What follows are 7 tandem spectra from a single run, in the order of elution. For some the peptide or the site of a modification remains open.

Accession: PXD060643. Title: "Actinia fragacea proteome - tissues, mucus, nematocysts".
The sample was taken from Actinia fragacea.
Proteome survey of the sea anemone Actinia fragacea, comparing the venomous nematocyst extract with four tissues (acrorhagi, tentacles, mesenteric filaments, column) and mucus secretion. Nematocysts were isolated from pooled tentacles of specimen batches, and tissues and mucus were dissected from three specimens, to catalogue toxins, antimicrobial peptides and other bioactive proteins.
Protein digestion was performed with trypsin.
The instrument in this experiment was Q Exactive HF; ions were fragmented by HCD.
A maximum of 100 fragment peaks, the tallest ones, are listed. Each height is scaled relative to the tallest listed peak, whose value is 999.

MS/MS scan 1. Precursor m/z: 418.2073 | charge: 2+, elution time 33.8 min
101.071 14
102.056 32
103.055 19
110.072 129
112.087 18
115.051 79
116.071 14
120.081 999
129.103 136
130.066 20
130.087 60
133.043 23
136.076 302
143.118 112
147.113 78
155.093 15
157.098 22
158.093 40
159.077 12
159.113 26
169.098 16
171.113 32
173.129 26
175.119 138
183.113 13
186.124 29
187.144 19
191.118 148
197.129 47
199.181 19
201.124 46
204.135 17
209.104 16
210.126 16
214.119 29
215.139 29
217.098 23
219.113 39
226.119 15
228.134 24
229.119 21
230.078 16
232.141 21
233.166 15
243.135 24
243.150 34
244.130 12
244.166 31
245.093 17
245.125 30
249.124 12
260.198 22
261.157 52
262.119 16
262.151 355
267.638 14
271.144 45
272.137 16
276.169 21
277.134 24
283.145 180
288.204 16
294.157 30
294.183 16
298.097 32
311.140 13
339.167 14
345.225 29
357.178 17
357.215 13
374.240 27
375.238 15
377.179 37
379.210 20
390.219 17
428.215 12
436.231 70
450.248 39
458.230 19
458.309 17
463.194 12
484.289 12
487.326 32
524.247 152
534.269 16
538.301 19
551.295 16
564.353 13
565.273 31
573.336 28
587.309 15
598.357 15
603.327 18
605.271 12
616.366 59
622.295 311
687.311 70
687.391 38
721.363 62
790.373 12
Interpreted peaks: 175.119 y1 +R, 436.231 y3 +FN, 565.273 y4 +E, 283.145 y4(2+), 622.295 y5 +G, 721.363 y6 +V, 115.051 b1 +[Carbamyl]-A, 214.119 b2 +V, 271.144 b3 +G, 158.093 y1-NH3, 272.137 y2-NH3, 605.271 y5-NH3, 186.124 a2, 243.150 a3, 102.056 immonium E, 112.087 immonium R-NH3, 120.081 immonium F
Candidates:
1. [Carbamyl]-AVGEFNR [probable, 90%]
Modifications: carbamylation on the N-terminus | Measured neutral mass: 834.400 Da

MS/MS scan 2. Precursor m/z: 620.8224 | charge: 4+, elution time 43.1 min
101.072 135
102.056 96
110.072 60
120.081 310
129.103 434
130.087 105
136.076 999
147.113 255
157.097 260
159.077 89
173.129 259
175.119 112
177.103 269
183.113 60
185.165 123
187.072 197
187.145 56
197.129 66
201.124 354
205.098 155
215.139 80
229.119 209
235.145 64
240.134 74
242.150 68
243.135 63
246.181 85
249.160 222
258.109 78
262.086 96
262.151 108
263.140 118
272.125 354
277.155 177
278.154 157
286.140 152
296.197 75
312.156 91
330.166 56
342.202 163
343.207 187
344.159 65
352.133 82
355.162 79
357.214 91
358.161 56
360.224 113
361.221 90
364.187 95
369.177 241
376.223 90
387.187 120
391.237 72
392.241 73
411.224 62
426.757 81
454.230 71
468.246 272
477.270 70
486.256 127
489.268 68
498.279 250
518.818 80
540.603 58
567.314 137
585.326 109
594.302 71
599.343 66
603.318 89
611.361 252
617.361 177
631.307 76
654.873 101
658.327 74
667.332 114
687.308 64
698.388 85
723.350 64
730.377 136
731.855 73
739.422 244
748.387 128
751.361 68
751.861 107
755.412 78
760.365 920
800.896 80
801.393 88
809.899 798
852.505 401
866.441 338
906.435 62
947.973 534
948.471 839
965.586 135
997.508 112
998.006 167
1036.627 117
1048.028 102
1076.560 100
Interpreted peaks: 147.113 y1 +K, 246.181 y2 +V, 360.224 y3 +N, 489.268 y4 +E, 617.361 y5 +K, 948.471 y8 +SED, 1076.560 y9 +K, 667.332 y11(2+) +EQ, 731.855 y12(2+) +E, 760.365 y13(2+) +G, 809.899 y14(2+) +V, 866.441 y15(2+) +I, 947.973 y16(2+) +Y, 997.508 y17(2+) +V, 1048.028 y18(2+) +T, 157.097 b2 +VG, 272.125 b3 +D, 486.256 b5 +LT, 585.326 b6 +V, 748.387 b7 +Y, 130.087 y1-NH3, 594.302 y10-NH3(2+), 658.327 y11-H2O(2+), 751.361 y13-H2O(2+), 800.896 y14-H2O(2+), 468.246 b5-H2O, 567.314 b6-H2O, 730.377 b7-H2O, 129.103 a2, 159.077 internal-GE-CO, 173.129 internal-TV-CO, 183.113 internal-TV-H2O, 187.072 internal-GE, 187.145 internal-LT-CO, 197.129 internal-LT-H2O, 201.124 internal-TV, 215.139 internal-LT, 229.119 internal-DL, 235.145 internal-VY-CO, 249.160 internal-YI-CO, 258.109 internal-EQ, 263.140 internal-VY, 277.155 internal-YI, 286.140 internal-GDL, 312.156 internal-DLT-H2O, 330.166 internal-DLT, 364.187 internal-TVY, 376.223 internal-VYI, 387.187 internal-GDLT, 477.270 internal-LTVY, 101.072 immonium Q, 102.056 immonium E, 136.076 immonium Y, 751.861 y13-H2O(2+) 13C, 801.393 y14-H2O(2+) 13C, 998.006 y17(2+) 13C
Candidates:
1. VGDLTVYIVGEEQKSEDKENVK at M+1 [confident, 99%]
Modifications: none | Measured neutral mass: 2479.260 Da (M+1 peak)

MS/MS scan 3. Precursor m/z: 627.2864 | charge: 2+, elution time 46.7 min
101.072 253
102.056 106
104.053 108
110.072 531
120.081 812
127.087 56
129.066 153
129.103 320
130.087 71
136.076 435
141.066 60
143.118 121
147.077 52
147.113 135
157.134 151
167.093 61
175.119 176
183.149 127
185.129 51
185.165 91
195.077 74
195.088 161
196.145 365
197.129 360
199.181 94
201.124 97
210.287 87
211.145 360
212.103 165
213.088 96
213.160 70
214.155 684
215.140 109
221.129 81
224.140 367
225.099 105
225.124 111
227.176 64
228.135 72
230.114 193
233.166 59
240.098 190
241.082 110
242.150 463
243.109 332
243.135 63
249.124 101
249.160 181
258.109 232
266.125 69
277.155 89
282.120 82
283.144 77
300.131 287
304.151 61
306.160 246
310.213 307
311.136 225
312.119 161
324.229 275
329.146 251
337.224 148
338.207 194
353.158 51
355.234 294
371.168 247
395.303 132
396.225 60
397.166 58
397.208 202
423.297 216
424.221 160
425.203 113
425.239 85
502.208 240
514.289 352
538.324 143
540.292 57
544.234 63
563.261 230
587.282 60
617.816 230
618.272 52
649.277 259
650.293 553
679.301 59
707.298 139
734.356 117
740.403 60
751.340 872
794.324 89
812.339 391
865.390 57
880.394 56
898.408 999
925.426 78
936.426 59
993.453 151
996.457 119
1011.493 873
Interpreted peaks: 243.109 y2 +HS, 300.131 y3 +G, 371.168 y4 +A, 502.208 y5 +M, 649.277 y6 +F, 812.339 y7 +Y, 925.426 y8 +I, 996.457 y9 +A, 563.261 y10(2+) +E, 258.109 b2 +QE, 329.146 b3 +A, 225.099 y2-H2O, 282.120 y3-H2O, 353.158 y4-H2O, 794.324 y7-H2O, 240.098 b2-H2O, 241.082 b2-NH3, 311.136 b3-H2O, 312.119 b3-NH3, 424.221 b4-H2O, 425.203 b4-NH3, 587.282 b5-H2O, 734.356 b6-H2O, 865.390 b7-H2O, 936.426 b8-H2O, 993.453 b9-H2O, 101.072 a1, 230.114 a2, 266.125 internal-AGH, 397.166 internal-MAGH, 102.056 immonium E, 104.053 immonium M, 110.072 immonium H, 120.081 immonium F, 136.076 immonium Y
Candidates:
1. QEAIYFMAGHS [confident, 99%]
Modifications: none | Measured neutral mass: 1252.558 Da

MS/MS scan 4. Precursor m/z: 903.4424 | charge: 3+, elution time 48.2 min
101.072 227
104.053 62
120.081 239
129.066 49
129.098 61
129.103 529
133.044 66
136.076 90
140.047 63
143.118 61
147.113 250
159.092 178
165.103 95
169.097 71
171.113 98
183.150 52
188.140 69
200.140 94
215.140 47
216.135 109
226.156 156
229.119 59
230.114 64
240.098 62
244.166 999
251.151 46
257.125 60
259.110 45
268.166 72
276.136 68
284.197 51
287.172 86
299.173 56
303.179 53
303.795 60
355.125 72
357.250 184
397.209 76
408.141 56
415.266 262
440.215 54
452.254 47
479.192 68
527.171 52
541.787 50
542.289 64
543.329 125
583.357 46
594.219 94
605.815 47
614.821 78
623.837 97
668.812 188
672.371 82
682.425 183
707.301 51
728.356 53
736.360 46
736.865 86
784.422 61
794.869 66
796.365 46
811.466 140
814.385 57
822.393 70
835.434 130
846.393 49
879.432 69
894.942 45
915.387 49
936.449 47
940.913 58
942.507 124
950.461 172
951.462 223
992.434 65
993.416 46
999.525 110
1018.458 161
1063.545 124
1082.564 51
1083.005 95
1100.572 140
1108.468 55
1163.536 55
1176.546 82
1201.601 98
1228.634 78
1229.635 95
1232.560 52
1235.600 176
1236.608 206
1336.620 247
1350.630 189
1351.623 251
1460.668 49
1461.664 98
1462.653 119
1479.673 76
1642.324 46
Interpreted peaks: 147.113 y1 +K, 244.166 y2 +P, 357.250 y3 +L, 543.329 y4 +W, 672.371 y5 +E, 835.434 y6 +Y, 950.461 y7 +D, 1063.545 y8 +I, 1235.600 y10 +GD, 1350.630 y11 +D, 200.140 b2 +KA, 287.172 b3 +S, 415.266 b4 +K, 583.357 b6 +PA, 682.425 b7 +V, 811.466 b8 +E, 942.507 b9 +M, 999.525 b10 +G, 1100.572 b11 +T, 1228.634 b12 +Q, 614.821 b12(2+), 736.360 b14(2+) +QD, 822.393 b16(2+) +GD, 936.449 b18(2+) +ID, 129.103 y1-H2O, 226.156 y2-H2O, 1460.668 y12-H2O, 1461.664 y12-NH3, 794.869 y13-H2O(2+), 1082.564 b11-H2O, 541.787 b11-H2O(2+), 605.815 b12-H2O(2+), 143.118 internal-AV-CO, 169.097 internal-PA, 171.113 internal-AV, 188.140 internal-SK-CO, 216.135 internal-SK, 229.119 internal-VE, 230.114 internal-TQ, 257.125 internal-QQ, 268.166 internal-PAV, 397.209 internal-PAVE, 408.141 internal-DYE, 479.192 internal-YEW, 594.219 internal-DYEW, 101.072 immonium Q, 104.053 immonium M, 136.076 immonium Y, 159.092 immonium W, 542.289 b11-H2O(2+) 13C, 736.865 b14(2+) 13C, 951.462 y7 13C, 1229.635 b12 13C, 1236.608 y10 13C, 1351.623 y11 13C
Candidates:
1. KASKPAVEMGTQQDGDIDYEWLPK at M+2 [confident, 99%]
Modifications: none | Measured neutral mass: 2707.305 Da (M+2 peak)

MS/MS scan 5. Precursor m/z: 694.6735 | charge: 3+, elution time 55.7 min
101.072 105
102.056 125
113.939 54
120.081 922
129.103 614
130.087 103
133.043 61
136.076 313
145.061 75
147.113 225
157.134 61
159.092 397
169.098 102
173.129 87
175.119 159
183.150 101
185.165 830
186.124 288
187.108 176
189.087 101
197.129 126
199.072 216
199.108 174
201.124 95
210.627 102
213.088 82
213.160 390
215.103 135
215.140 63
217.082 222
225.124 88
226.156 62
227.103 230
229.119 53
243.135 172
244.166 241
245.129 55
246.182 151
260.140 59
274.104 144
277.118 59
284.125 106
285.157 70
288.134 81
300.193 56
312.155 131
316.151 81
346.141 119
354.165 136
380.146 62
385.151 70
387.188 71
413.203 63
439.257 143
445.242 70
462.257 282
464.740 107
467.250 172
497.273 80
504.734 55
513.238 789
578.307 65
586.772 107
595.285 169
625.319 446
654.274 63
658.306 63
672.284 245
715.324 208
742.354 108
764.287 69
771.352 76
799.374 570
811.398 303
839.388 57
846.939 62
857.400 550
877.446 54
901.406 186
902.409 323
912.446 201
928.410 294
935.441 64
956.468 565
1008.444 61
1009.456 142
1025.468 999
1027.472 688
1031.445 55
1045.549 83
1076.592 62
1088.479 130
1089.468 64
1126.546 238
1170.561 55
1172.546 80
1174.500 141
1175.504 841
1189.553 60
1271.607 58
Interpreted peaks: 147.113 y1 +K, 246.182 y2 +V, 462.257 y4 +SE, 625.319 y5 +Y, 811.398 y6 +W, 912.446 y7 +T, 1027.472 y8 +D, 1126.546 y9 +V, 186.124 b2 +GK, 497.273 b5 +PDV, 857.400 b9, 956.468 b10 +V, 1170.561 b12 +VD, 1271.607 b13 +T, 129.103 y1-H2O, 130.087 y1-NH3, 1009.456 y8-H2O, 169.098 b2-NH3, 839.388 b9-H2O, 312.155 internal-PDV, 316.151 internal-DVT, 380.146 internal-YSE, 413.203 internal-PDVT, 102.056 immonium E, 136.076 immonium Y, 159.092 immonium W
Candidates:
1. GKPDVTGSDVVDTWYSEVK [confident, 99%]
Modifications: none | Measured neutral mass: 2080.999 Da

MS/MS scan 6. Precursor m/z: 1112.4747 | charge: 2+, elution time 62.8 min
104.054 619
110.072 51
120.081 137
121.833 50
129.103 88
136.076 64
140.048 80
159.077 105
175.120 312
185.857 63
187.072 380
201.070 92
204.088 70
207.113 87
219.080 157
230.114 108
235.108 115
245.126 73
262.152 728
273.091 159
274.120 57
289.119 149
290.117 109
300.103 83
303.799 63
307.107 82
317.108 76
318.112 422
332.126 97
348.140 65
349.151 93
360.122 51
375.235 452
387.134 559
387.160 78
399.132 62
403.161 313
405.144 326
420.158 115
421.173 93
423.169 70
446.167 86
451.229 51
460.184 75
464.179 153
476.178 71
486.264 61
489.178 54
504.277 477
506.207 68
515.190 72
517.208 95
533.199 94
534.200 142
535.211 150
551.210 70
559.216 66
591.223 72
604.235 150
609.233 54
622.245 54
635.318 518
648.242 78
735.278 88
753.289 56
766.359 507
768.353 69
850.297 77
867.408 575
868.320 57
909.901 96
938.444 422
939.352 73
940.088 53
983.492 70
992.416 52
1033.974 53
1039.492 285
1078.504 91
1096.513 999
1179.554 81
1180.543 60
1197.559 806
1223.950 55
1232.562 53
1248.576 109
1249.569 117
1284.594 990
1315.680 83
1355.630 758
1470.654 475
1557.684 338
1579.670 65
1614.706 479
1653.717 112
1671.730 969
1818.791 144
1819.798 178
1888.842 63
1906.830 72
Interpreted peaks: 175.120 y1 +R, 262.152 y2 +S, 375.235 y3 +I, 504.277 y4 +E, 635.318 y5 +M, 766.359 y6 +M, 867.408 y7 +T, 938.444 y8 +A, 1039.492 y9 +T, 1096.513 y10 +G, 1197.559 y11 +T, 1284.594 y12 +S, 1355.630 y13 +A, 1470.654 y14 +D, 1557.684 y15 +S, 1614.706 y16 +G, 1671.730 y17 +G, 1818.791 y18 +F, 909.901 y18(2+), 187.072 b2 +DA, 318.112 b3 +M, 405.144 b4 +S, 609.233 b6 +FG, 753.289 b8 +GS, 868.320 b9 +D, 939.352 b10 +A, 245.126 y2-NH3, 486.264 y4-H2O, 1078.504 y10-H2O, 1179.554 y11-H2O, 1180.543 y11-NH3, 1653.717 y17-H2O, 300.103 b3-H2O, 387.134 b4-H2O, 534.200 b5-H2O, 591.223 b6-H2O, 648.242 b7-H2O, 735.278 b8-H2O, 850.297 b9-H2O, 159.077 a2, 290.117 a3, 201.070 internal-MS-H2O, 207.113 internal-SF-CO, 219.080 internal-MS, 230.114 internal-GTA, 235.108 internal-SF, 317.108 internal-GGSD, 349.151 internal-SFGG, 423.169 internal-MSFG, 104.054 immonium M, 120.081 immonium F, 1819.798 y18 13C
Candidates:
1. DAMSFGGSDASTGTATMMEISR at M+1 [confident, 99%]
Modifications: none | Measured neutral mass: 2222.935 Da (M+1 peak)

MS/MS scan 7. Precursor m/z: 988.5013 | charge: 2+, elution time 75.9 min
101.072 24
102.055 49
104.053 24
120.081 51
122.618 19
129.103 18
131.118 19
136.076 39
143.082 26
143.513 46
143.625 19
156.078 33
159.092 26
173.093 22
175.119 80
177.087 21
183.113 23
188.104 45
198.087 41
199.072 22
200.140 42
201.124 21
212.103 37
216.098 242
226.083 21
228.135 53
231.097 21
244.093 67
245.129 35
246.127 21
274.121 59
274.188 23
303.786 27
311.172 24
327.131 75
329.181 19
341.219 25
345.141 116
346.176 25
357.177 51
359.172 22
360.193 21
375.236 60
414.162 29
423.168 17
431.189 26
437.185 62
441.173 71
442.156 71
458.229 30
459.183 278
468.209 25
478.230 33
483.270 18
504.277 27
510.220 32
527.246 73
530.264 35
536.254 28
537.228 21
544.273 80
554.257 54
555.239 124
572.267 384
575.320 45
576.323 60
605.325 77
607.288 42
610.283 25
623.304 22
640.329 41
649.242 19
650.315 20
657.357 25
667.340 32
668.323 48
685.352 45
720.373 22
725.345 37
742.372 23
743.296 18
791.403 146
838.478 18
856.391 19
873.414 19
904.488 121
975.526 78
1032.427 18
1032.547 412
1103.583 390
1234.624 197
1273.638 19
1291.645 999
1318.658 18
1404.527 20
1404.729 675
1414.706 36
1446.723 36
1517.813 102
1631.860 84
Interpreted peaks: no assignments
Candidates: unassigned
Measured neutral mass: 1974.988 Da